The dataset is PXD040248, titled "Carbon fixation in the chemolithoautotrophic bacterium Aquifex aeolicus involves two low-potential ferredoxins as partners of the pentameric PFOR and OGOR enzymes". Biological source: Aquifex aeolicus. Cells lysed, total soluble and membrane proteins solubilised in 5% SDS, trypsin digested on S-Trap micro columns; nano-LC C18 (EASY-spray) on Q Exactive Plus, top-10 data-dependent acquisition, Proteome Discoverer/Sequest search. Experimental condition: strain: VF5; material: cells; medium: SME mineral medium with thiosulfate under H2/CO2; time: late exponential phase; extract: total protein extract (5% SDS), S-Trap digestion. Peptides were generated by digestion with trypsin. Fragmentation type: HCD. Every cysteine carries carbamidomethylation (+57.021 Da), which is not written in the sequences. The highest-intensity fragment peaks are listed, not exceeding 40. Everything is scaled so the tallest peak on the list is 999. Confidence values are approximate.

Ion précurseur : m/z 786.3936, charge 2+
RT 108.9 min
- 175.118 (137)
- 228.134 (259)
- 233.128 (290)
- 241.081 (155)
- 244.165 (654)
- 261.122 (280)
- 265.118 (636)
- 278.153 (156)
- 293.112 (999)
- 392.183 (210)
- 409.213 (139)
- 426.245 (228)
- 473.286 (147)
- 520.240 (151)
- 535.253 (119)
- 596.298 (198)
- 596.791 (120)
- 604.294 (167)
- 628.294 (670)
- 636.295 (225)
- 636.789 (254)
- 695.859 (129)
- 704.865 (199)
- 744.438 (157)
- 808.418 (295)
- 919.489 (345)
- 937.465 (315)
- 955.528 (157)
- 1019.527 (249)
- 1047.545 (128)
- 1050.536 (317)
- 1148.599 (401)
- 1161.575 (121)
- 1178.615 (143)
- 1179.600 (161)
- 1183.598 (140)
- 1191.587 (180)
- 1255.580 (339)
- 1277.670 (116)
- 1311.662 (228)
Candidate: YPYTQGTLIQEMK [99%]
Error: +1.6 ppm | Cleavages seen: 7 of 12 | Source protein: Reverse gyrase 2 (rgy2, O67226) | Location: 1052-1064 | Organism: Aquifex aeolicus | Cleavage: one end was not made by the enzyme | Stretches of unproven order: G6-I9, Q10-E11, M12-K13
Annotated peaks: 233.128 [a2], 261.122 [b2], 278.153 [y2], 535.253 [y4], 695.859 [y12-H2O^2+], 704.865 [y12^2+], 919.489 [y8], 1019.527 [b9-H2O], 1047.545 [y9], 1148.599 [y10], 1311.662 [y11]